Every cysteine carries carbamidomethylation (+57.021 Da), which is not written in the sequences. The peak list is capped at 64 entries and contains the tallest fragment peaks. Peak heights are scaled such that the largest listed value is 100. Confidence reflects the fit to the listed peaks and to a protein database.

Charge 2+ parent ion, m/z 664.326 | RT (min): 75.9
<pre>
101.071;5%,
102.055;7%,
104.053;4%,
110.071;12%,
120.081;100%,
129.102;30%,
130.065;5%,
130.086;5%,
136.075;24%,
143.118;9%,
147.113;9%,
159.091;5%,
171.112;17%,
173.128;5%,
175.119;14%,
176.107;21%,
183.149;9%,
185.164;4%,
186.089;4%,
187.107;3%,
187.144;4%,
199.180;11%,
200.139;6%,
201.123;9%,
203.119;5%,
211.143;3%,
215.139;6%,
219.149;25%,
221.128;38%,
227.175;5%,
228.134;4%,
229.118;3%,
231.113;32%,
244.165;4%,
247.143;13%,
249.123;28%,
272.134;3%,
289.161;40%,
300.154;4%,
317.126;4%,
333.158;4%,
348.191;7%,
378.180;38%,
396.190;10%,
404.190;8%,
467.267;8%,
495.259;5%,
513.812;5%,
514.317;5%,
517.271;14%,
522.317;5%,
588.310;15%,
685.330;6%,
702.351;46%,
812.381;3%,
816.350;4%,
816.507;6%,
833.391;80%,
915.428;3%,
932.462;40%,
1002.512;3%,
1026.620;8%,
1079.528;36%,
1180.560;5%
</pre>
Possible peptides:
  FTFVMNALDNR, very high
Modified residues: none; Molecular formula: C59H90N16O17S; Residues the ladder does not order: F1-T2
Peak identities: 175.119 [y1] | 289.161 [y2] | 404.190 [y3] | 517.271 [y4] | 588.310 [y5] | 702.351 [y6] | 833.391 [y7] | 932.462 [y8] | 1079.528 [y9] | 249.123 [b2] | 396.190 [b3] | 495.259 [b4] | 272.134 [y2-NH3] | 685.330 [y6-NH3] | 915.428 [y8-NH3] | 231.113 [b2-H2O] | 378.180 [b3-H2O] | 221.128 [a2] | 467.267 [a4] | 186.089 [internal NA] | 201.123 [internal LD-CO] | 219.149 [internal FV-CO] | 229.118 [internal LD] | 247.143 [internal FV] | 300.154 [internal ALD] | 317.126 [internal MNA] | 348.191 [internal TFV] | 104.053 [imm. M] | 120.081 [imm. F]

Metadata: The sample analysed here came from Nasonia vitripennis. Proteins were digested with trypsin. Instrument of acquisition: Q Exactive HF.